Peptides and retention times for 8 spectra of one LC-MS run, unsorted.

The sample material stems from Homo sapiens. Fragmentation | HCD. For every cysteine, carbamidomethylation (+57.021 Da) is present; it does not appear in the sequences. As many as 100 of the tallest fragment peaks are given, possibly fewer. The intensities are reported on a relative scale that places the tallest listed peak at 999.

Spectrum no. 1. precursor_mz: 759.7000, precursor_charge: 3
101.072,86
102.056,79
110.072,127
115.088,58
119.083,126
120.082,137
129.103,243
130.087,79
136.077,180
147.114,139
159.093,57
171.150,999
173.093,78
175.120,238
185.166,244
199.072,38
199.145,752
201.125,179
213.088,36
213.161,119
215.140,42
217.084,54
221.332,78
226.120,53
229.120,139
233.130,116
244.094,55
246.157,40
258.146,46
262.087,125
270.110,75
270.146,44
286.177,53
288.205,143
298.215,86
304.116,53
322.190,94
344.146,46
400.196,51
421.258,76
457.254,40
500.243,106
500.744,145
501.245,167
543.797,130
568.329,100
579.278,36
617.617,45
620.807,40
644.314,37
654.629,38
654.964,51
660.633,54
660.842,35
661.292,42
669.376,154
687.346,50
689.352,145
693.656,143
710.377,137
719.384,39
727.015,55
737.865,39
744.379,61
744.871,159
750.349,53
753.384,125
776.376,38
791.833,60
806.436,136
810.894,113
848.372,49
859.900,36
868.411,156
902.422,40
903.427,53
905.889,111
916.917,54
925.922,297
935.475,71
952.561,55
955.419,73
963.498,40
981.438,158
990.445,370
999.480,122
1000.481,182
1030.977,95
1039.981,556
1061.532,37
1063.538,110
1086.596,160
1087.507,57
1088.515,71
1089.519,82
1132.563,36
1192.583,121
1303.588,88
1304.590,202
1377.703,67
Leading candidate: VVVEDDDQGKEQEHTFVFR (prob. 99%)
Matched peaks: Q immonium (101.072), E immonium (102.056), H immonium (110.072), F immonium (120.082), a(2) (171.150), y(1) (175.120), b(2) (199.145), int VE-CO (201.125), int VE (229.120), int DQ (244.094), int KE (258.146), b(3) (298.215), y(2) (322.190), int VED (344.146), y(3) (421.258), y(4) (568.329), y(16)+++ (660.633), y(10)++ (660.842), y(5) (669.376), y(11)++ (689.352), y(17)+++ (693.656), y(12)-H2O++ (744.379), y(12)-NH3++ (744.871), y(12)++ (753.384), y(6) (806.436), y(13)++ (810.894), y(14)-NH3++ (859.900), y(14)++ (868.411), y(15)-H2O++ (916.917), y(15)++ (925.922), y(7) (935.475), y(16)-H2O++ (981.438), y(16)++ (990.445), y(17)-H2O++ (1030.977), y(17)++ (1039.981), y(8) (1063.538), y(18)++ (1089.519), y(9) (1192.583), y(11) (1377.703)
Elution time: 42.5 minutes

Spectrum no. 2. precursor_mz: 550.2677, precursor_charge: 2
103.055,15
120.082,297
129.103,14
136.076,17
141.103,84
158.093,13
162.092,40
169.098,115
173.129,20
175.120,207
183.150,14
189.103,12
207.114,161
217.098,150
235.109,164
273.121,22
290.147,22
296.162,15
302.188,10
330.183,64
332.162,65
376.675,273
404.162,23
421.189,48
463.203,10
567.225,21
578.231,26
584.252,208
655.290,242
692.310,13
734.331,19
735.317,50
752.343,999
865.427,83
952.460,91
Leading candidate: FSLPAYMDR (prob. 99%)
Matched peaks: F immonium (120.082), Y immonium (136.076), int PA-CO (141.103), y(1)-NH3 (158.093), int PA (169.098), y(1) (175.120), a(2) (207.114), b(2)-H2O (217.098), b(2) (235.109), y(2)-NH3 (273.121), y(2) (290.147), b(3)-H2O (330.183), int PAY (332.162), y(6)++ (376.675), y(3)-NH3 (404.162), y(3) (421.189), int PAYM (463.203), y(4)-NH3 (567.225), int PAYMD (578.231), y(4) (584.252), y(5) (655.290), y(6)-H2O (734.331), y(6)-NH3 (735.317), y(6) (752.343), y(7) (865.427), y(8) (952.460)
Elution time: 59.6 minutes

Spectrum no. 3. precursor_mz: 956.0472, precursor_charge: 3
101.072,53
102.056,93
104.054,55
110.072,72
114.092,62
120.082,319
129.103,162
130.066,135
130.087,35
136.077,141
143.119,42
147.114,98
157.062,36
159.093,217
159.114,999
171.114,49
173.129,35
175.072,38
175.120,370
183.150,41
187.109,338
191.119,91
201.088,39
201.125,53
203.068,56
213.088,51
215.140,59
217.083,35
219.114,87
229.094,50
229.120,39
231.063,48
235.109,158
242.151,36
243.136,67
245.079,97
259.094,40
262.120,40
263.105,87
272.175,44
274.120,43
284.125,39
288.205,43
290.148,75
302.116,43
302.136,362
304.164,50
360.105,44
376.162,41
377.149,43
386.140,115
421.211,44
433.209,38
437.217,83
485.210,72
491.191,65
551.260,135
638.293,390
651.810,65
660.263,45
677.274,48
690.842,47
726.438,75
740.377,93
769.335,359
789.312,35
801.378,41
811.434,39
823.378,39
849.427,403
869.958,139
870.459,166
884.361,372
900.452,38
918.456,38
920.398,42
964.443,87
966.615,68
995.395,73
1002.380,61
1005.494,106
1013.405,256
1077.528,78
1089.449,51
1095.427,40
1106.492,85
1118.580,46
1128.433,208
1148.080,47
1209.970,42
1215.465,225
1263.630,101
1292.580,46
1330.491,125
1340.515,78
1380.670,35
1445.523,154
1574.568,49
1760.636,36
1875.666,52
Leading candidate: SVDFNNWKDWEDDSDEDMSNFDR (prob. 99%)
Matched peaks: E immonium (102.056), M immonium (104.054), F immonium (120.082), W immonium (159.093), a(2) (159.114), int DS-CO (175.072), y(1) (175.120), b(2) (187.109), int DS (203.068), int ED-CO (217.083), y(3)++ (219.114), int NN (229.094), int DD (231.063), int DF-CO (235.109), int ED (245.079), int FN (262.120), int DF (263.105), int DW-CO (274.120), b(3)-H2O (284.125), y(2) (290.148), int DW (302.116), b(3) (302.136), int EDD (360.105), y(6)-H2O++ (376.162), int DFN (377.149), y(3) (437.217), int DFNN (491.191), y(4) (551.260), y(5) (638.293), b(6)-NH3 (660.263), y(6) (769.335), y(7) (884.361), y(8)-H2O (995.395), y(16)++ (1002.380), y(8) (1013.405), y(17)++ (1095.427), b(9) (1106.492), y(9) (1128.433), y(10) (1215.465), b(10) (1292.580), y(11) (1330.491), y(21)++ (1340.515), y(12) (1445.523), y(13) (1574.568), y(14) (1760.636), y(15) (1875.666)
Elution time: 78.9 minutes

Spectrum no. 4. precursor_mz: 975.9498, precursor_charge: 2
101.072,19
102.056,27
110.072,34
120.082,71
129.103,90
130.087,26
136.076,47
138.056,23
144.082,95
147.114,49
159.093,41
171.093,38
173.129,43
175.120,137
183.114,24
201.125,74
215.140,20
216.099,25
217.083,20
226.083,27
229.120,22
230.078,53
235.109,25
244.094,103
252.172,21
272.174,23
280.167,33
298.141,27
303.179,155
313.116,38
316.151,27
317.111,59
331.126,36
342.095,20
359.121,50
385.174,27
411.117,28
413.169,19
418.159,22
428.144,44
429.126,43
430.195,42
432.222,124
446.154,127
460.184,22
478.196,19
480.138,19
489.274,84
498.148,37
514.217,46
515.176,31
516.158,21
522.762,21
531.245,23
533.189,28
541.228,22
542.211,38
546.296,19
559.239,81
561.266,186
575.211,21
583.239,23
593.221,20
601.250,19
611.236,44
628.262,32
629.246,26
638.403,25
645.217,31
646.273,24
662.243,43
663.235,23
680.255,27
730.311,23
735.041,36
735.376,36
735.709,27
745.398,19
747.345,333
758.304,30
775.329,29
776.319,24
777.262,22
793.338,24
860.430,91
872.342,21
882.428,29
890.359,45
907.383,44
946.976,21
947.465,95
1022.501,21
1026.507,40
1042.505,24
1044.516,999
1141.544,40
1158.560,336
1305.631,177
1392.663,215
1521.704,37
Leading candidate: ISDNESFNPSLWEEQR (prob. 99%)
Matched peaks: Q immonium (101.072), E immonium (102.056), F immonium (120.082), W immonium (159.093), a(2) (173.129), y(1) (175.120), b(2)-H2O (183.114), b(2) (201.125), int NE-CO (216.099), int ES (217.083), int NE-H2O (226.083), int DN (230.078), int SF (235.109), int NE (244.094), b(3)-H2O (298.141), y(2) (303.179), int NES-H2O (313.116), b(3) (316.151), int SDN (317.111), int NES (331.126), int DNE (359.121), b(4)-NH3 (413.169), b(4) (430.195), y(3) (432.222), int SDNE (446.154), int NESF (478.196), y(8)++ (522.762), a(5) (531.245), b(5)-H2O (541.228), b(5)-NH3 (542.211), b(5) (559.239), y(4) (561.266), b(6)-H2O (628.262), b(6)-NH3 (629.246), b(6) (646.273), y(5) (747.345), b(7)-H2O (775.329), b(7)-NH3 (776.319), b(7) (793.338), y(6) (860.430), b(8)-NH3 (890.359), b(8) (907.383), y(7) (947.465), y(8)-H2O (1026.507), y(8) (1044.516), y(9) (1158.560), y(10) (1305.631), y(11) (1392.663), y(12) (1521.704)
Elution time: 63.4 minutes

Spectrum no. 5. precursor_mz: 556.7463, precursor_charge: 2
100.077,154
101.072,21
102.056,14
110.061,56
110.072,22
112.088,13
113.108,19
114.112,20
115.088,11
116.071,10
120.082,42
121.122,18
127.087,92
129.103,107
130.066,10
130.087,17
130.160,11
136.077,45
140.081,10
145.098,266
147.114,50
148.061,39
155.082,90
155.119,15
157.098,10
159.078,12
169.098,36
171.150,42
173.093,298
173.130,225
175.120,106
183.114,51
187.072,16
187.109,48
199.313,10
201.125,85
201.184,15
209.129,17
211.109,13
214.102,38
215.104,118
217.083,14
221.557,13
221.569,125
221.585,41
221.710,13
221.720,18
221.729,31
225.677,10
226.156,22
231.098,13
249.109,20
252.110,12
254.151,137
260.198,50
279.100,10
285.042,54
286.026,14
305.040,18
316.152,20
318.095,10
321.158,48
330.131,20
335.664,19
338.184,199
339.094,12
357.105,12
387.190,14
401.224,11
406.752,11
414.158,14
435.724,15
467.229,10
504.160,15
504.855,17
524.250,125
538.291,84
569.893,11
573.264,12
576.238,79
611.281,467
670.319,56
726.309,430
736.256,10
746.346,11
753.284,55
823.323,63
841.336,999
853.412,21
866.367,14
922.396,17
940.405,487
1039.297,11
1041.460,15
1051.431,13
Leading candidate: ATVDDSGEYR (prob. 99%)
Matched peaks: E immonium (102.056), R-NH3 immonium (112.088), Y immonium (136.077), a(2) (145.098), b(2)-H2O (155.082), int GE-CO (159.078), b(2) (173.093), int TV-CO (173.130), y(1) (175.120), int TV-H2O (183.114), int GE (187.072), int VD-CO (187.109), int TV (201.125), int VD (215.104), b(3)-H2O (254.151), int TVD (316.152), int DDS (318.095), y(2)-NH3 (321.158), int VDD (330.131), y(2) (338.184), b(4) (387.190), y(3) (467.229), y(4) (524.250), y(5) (611.281), y(6) (726.309), y(7)-H2O (823.323), y(7) (841.336), y(8)-H2O (922.396), y(8) (940.405), y(9) (1041.460)
Elution time: 23.1 minutes

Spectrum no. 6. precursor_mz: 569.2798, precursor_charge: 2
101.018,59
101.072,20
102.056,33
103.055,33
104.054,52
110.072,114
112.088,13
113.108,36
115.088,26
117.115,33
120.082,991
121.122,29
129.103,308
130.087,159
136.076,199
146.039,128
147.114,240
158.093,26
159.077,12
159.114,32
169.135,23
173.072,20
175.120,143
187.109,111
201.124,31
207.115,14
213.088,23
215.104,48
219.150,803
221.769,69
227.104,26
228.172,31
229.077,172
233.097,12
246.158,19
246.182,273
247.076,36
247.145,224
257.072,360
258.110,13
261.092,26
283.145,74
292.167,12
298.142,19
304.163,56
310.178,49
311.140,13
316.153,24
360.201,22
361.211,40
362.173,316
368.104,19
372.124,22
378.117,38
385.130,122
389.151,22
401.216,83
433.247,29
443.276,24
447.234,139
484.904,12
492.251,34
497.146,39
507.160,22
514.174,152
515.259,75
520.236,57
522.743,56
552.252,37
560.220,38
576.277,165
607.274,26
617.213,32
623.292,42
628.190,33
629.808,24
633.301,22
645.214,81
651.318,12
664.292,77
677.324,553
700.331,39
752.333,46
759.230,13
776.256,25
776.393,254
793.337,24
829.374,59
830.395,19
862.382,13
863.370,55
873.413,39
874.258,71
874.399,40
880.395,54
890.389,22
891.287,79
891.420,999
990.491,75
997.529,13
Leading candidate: FVDVTESNAR (prob. 99%)
Matched peaks: E immonium (102.056), R-NH3 immonium (112.088), F immonium (120.082), y(1)-NH3 (158.093), y(1) (175.120), int VD-CO (187.109), int VT (201.124), int VD (215.104), a(2) (219.150), y(2) (246.158), b(2) (247.145), int DVT-H2O (298.142), int DVT (316.153), y(3) (360.201), b(3) (362.173), y(4) (447.234), y(5) (576.277), y(6) (677.324), y(7) (776.393), y(8)-H2O (873.413), b(8)-H2O (874.399), y(8) (891.420), y(9) (990.491)
Elution time: 32.0 minutes

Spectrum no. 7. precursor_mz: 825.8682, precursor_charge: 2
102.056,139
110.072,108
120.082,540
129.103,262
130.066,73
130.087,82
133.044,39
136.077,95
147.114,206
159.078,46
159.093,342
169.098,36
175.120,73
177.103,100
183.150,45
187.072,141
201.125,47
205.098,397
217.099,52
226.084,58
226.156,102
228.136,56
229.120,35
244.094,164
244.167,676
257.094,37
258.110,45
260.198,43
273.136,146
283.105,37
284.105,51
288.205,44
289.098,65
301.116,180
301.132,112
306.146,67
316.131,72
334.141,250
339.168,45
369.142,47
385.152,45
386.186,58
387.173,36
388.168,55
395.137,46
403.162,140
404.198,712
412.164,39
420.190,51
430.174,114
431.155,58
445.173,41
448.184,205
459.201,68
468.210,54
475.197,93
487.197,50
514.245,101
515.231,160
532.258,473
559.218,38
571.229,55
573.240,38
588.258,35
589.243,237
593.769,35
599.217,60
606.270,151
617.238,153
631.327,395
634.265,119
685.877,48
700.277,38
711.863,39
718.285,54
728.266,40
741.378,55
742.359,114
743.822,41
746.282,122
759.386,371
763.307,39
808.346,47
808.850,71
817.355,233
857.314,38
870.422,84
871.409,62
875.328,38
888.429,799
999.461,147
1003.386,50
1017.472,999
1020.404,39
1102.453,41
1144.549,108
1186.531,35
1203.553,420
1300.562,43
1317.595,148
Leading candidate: FGENWEEQVQCPK (prob. 99%)
Matched peaks: E immonium (102.056), F immonium (120.082), y(1)-H2O (129.103), y(1)-NH3 (130.087), C(cam) immonium (133.044), y(1) (147.114), int GE-CO (159.078), W immonium (159.093), a(2) (177.103), int GE (187.072), b(2) (205.098), int EN-H2O (226.084), y(2)-H2O (226.156), int QV (228.136), int EN (244.094), y(2) (244.167), int EQ (258.110), int NW-CO (273.136), int GEN-H2O (283.105), int QC (289.098), int GEN (301.116), int NW (301.132), a(3) (306.146), b(3)-H2O (316.131), b(3) (334.141), y(3)-H2O (386.186), y(3)-NH3 (387.173), int VQC (388.168), y(3) (404.198), a(4) (420.190), b(4)-H2O (430.174), b(4)-NH3 (431.155), int WEE (445.173), b(4) (448.184), int GENW (487.197), y(4)-H2O (514.245), y(4)-NH3 (515.231), y(4) (532.258), int ENWE (559.218), y(9)-NH3++ (593.769), a(5) (606.270), b(5)-NH3 (617.238), y(5) (631.327), b(5) (634.265), y(6)-NH3 (742.359), y(12)-NH3++ (743.822), b(6)-NH3 (746.282), y(6) (759.386), b(6) (763.307), parent-NH3++ (817.355), y(7)-H2O (870.422), y(7)-NH3 (871.409), b(7)-NH3 (875.328), y(7) (888.429), y(8)-H2O (999.461), b(8)-NH3 (1003.386), y(8) (1017.472), b(8) (1020.404), b(9)-NH3 (1102.453), y(9)-NH3 (1186.531), y(9) (1203.553), y(10)-NH3 (1300.562), y(10) (1317.595)
Elution time: 50.4 minutes

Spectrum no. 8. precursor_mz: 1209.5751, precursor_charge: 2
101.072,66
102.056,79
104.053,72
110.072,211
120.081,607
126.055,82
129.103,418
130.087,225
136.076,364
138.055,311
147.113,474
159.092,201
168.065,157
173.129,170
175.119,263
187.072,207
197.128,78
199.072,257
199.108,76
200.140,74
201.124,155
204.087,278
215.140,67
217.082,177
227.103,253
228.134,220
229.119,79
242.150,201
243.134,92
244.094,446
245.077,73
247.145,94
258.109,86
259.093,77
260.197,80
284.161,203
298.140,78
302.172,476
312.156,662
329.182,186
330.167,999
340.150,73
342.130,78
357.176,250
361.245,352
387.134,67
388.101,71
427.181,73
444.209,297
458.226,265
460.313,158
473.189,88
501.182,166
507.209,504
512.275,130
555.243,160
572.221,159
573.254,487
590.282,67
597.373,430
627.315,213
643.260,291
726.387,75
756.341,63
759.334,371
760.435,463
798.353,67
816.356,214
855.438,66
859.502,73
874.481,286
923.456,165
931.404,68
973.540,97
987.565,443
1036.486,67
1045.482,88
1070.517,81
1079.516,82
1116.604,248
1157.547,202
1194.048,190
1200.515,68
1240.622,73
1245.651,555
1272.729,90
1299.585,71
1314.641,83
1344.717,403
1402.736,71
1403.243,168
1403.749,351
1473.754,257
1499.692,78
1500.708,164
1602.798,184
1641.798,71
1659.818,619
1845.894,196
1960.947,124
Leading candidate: (ac)-SSIQDWGEEVEEGAVYHVTLK (prob. 99%)
Matched peaks: Q immonium (101.072), a(1) (102.056), H immonium (110.072), y(1)-H2O (129.103), y(1)-NH3 (130.087), Y immonium (136.076), y(1) (147.113), W immonium (159.092), int SI-CO (173.129), int GE (187.072), int TL-H2O (197.128), b(2)-H2O (199.072), int SI (201.124), int TL (215.140), b(2) (217.082), int GAV (228.134), int EV (229.119), int IQ (242.150), int QD (244.094), int EGA (258.109), int EE (259.093), y(2) (260.197), a(3) (302.172), b(3)-H2O (312.156), int SIQ (329.182), b(3) (330.167), int IQD (357.176), y(3) (361.245), int SIQD (444.209), b(4) (458.226), y(4) (460.313), b(5)-H2O (555.243), b(5) (573.254), y(5) (597.373), b(6) (759.334), y(6) (760.435), b(7)-H2O (798.353), b(7) (816.356), y(7) (859.502), y(16)++ (923.456), y(9) (987.565), y(18)-NH3++ (1036.486), y(10) (1116.604), y(11) (1245.651), y(12) (1344.717), y(13) (1473.754), y(14) (1602.798), y(15)-H2O (1641.798), y(15) (1659.818), y(16) (1845.894), y(17) (1960.947)
Elution time: 96.3 minutes